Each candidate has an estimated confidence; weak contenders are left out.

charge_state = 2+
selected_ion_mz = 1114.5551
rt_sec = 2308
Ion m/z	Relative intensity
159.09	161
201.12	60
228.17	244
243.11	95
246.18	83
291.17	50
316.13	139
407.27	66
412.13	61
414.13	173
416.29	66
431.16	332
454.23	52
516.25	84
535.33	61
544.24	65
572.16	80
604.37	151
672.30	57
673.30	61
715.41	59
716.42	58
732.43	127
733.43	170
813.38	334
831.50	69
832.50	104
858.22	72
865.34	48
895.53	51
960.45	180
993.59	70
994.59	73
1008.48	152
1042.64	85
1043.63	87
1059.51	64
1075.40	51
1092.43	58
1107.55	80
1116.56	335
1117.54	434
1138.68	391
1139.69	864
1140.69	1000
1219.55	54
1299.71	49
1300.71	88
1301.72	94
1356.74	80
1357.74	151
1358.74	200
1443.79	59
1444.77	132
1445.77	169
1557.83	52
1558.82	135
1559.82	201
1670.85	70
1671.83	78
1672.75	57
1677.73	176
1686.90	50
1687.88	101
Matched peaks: 159.09 [imm W], 246.18 [y2], 316.13 [b2], 416.29 [y4], 431.16 [b3], 516.25 [a4], 544.24 [b4], 604.37 [y6], 672.30 [b5], 715.41 [y7-NH3], 732.43 [y7], 831.50 [y8], 1138.68 [y11]
Sequence: WEDIQNSGC(+57.02)PPLVQSTGLVK (99%)
Mods: carbamidomethylation on C9
Molecular formula: C97H154N26O32S
Precursor mass error: +0.6 ppm
Explained intensity: 19%
Backbone bonds with an ion: 10 of 19
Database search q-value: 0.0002
Measured neutral mass: 2227.096 Da
Order not shown by the fragments: W1-E2, N6-C9, P10-L12, S15-T16, G17-L18, V19-K20

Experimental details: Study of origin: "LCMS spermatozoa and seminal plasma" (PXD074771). The origin of the sample is Equus caballus. Recorded for this sample: material: seminal plasma. Proteins were subjected to digestion with trypsin. Precursors were fragmented using HCD; instrument: Q Exactive HF.